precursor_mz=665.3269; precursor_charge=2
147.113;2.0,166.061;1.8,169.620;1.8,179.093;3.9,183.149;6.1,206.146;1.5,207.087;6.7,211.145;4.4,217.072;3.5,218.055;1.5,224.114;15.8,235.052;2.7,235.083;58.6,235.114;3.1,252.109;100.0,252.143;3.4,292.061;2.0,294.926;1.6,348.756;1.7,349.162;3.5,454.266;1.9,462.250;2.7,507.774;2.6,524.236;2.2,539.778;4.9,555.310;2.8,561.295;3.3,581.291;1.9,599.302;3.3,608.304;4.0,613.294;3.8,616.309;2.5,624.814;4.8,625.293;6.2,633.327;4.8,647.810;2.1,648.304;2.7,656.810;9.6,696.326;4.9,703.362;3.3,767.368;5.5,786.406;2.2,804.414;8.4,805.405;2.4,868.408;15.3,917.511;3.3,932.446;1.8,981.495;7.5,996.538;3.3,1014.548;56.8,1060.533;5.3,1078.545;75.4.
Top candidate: NHPITAATM[Oxidation]TEK [high]
Modifications: oxidation on M9
Formula: C55H92N16O20S
Mass error: -0.2 ppm
Taxon: Ramazzottius varieornatus
Annotation: y1 147.113; y4 524.236; y5 625.293; y6 696.326; y7 767.368; y8 868.408; y9 981.495; y10 1078.545; y10²⁺ 539.778; y11²⁺ 608.304; b2 252.109; b3 349.162; b4 462.250; y7-CH4SO 703.362; y8-CH4SO 804.414; y10-CH4SO 1014.548; y10-H2O 1060.533; y10-CH4SO²⁺ 507.774; y11-H2O²⁺ 599.302; b2-NH3 235.083; a2 224.114; precursor-CH4SO²⁺ 633.327; precursor-NH3²⁺ 656.810; internal PI-CO 183.149; internal PI 211.145; internal PITAA 454.266; internal PITAAT 555.310

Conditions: The study covers Ramazzottius varieornatus and Hypsibius exemplaris. The sample: material: storage cells; treatment: starved 48 h. The enzyme used for digestion was trypsin. The fragmentation method was HCD, and the measurements were made on Orbitrap Exploris 480.